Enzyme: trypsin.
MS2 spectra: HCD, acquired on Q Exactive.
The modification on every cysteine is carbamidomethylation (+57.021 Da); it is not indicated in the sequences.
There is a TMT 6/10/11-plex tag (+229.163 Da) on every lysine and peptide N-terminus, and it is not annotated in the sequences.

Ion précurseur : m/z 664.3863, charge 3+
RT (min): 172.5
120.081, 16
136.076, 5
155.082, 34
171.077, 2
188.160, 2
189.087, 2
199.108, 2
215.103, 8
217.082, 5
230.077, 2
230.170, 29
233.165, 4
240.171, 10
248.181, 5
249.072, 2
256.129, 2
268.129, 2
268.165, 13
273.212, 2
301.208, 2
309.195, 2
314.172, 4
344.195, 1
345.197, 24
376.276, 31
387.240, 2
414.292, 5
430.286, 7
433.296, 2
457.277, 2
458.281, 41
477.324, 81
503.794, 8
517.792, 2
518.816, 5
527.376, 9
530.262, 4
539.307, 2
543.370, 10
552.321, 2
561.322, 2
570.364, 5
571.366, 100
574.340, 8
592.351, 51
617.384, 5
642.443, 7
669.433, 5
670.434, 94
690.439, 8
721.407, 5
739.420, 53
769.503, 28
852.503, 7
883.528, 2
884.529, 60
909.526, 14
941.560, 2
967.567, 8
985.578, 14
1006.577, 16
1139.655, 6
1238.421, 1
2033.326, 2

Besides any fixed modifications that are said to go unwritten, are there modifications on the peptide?
No.

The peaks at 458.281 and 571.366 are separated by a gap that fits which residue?
A gap of 113.085 fits leucine or isoleucine (L/I), residue mass 113.084.

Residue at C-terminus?
Lysine (K)

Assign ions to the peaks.
376.276 is y1 +K, 477.324 is y2 +T, 592.351 is y3 +D, 739.420 is y4 +F, 852.503 is y5 +L, 909.526 is y6 +G, 1006.577 is y7 +P, 503.794 is y7++, 345.197 is b1 +D, 458.281 is b2 +L, 571.366 is b3 +L, 670.434 is b4 +V, 769.503 is b5 +V, 884.529 is b6 +D, 985.578 is b7 +T, 1139.655 is b9 +PG, 574.340 is y3-H2O, 721.407 is y4-H2O, 967.567 is b7-H2O, 430.286 is a2, 543.370 is a3, 642.443 is a4, 155.082 is internal-PG, 189.087 is internal-DT-CO, 199.108 is internal-TP, 215.103 is internal-VD, 217.082 is internal-DT, 256.129 is internal-TPG, 268.165 is internal-PGL, 314.172 is internal-VVD, 530.262 is internal-PGLFD, 120.081 is immonium F, 230.170 is whole tag

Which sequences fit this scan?
- DLLVVDTPGLFDTK, probability 99%